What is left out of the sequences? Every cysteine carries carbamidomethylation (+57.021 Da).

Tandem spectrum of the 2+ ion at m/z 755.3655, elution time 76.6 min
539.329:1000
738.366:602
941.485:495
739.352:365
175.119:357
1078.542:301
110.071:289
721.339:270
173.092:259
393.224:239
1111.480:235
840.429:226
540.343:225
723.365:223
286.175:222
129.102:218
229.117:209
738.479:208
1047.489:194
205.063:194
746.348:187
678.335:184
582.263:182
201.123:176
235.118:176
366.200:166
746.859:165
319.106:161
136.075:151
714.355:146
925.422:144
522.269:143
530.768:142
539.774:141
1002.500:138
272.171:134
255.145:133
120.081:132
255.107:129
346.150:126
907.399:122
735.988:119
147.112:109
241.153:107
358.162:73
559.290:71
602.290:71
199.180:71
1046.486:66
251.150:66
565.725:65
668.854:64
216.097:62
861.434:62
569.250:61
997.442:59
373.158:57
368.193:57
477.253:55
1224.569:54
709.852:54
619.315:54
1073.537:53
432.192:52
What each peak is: y1 +R = 175.119; y2 +P = 272.171; y5 +GPL = 539.329; y7 +WD = 840.429; y8 +T = 941.485; y9 +H = 1078.542; y9^2 = 539.774; b2 +M(ox)G = 205.063; b3 +N = 319.106; b4 +L = 432.192; b5 +H = 569.250; y2-NH3 = 255.145; y9-H2O^2 = 530.768; b3-CH4SO = 255.107; b4-CH4SO = 368.193; b8-CH4SO = 907.399; precursor-CH4SO^2 = 723.365; precursor-NH3^2 = 746.859; H immonium = 110.071
Plausible peptides:
1. M(ox)GNLHTWDGPLPR, probability 0.99
PTMs: oxidation on M1; Elemental formula: C66H100N20O19S; Calculated mass: 1508.7194 Da; Precursor mass error: -2.0 ppm; Share of listed intensity explained: 40%; Organism: Mus musculus; Neutral mass: 1508.716 Da; Order not shown by the fragments: M1-G2, W7-D8, G9-L11

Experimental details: The sample material stems from Mus musculus. The study asks how Anks3 mediates cilia-dependent polycystin signaling in the kidney. Anks3 was immunoprecipitated from primary kidney cell cultures of an inducible Pkd1 conditional mouse line, with (Pkd1 knockout) or without (wild type) in vitro doxycycline induction, three mice each. The Anks3 interactors and phosphorylation changes were compared by label-free proteomics. Proteolysis: trypsin. Spectrometer: Q Exactive Plus.